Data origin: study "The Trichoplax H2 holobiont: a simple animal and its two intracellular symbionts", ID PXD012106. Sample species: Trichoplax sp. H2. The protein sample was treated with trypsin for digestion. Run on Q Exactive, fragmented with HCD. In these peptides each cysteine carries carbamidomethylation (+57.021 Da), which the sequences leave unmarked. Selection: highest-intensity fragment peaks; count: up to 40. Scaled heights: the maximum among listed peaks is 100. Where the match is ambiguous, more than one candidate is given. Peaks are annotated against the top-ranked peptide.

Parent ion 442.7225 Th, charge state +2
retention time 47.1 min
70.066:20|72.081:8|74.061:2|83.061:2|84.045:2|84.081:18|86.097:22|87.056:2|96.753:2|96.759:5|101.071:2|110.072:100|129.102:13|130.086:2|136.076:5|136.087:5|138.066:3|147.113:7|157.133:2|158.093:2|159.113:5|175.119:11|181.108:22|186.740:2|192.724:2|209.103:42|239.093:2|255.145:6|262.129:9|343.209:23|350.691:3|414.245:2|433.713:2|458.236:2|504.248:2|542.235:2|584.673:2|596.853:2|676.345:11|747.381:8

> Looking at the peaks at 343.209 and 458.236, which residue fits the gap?
Taking the difference yields 115.027, in agreement with aspartate (D), residue mass 115.027.

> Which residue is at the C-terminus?
Arginine, written R.

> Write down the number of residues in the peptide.
The peptide is 8 residues long.

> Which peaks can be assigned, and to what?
{"imm P": 70.07, "imm H": 110.07, "y1-NH3": 158.09, "y1": 175.12, "a2": 181.11, "b2": 209.10, "y2-NH3": 255.15, "b3-H2O": 262.13, "y3": 343.21, "precursor-H2O²⁺": 433.71, "y4": 458.24, "b5": 542.24, "y6": 676.35, "y7": 747.38}

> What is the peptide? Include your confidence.
HAAFDAPR [0.99]

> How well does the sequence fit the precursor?
Against the calculated m/z of 442.7223, the error is +0.4 ppm.

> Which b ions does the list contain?
b2 and b5.

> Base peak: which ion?
m/z 110.072 is imm H: the immonium ion of histidine.

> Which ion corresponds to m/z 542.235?
The ion at m/z 542.235 is b5, corresponding to the first 5 residues (HAAFD), charge 1+.